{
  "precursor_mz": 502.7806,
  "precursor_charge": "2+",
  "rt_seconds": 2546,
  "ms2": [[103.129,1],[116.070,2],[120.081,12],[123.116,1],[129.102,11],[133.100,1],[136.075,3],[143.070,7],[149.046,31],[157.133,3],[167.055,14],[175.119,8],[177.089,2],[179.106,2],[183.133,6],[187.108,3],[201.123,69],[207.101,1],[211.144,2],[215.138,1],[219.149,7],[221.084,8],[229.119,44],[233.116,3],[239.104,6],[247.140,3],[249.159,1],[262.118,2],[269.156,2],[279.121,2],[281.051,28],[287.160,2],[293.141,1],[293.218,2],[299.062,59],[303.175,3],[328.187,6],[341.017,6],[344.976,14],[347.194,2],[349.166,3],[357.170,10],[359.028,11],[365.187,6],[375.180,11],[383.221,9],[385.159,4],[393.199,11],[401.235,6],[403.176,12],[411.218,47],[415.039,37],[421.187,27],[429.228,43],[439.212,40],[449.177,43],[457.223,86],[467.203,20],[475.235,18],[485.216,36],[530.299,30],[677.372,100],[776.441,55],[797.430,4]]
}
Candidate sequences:
  DLVFNLQR (95%)
Elemental formula: C45H73N13O13
Matched intensity: 31%
Backbone bonds with an ion: 5 of 7
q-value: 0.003
Neutral mass: 1003.547 Da
Order not fixed by the main ion series: D1-L2, N5-L6
Marked peaks:
- F immonium, 120.081
- y1, 175.119
- a2, 201.123
- b2, 229.119
- y2, 303.175
- b3, 328.187
- y4, 530.299
- y5, 677.372
- y6, 776.441

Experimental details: The digesting enzyme was trypsin.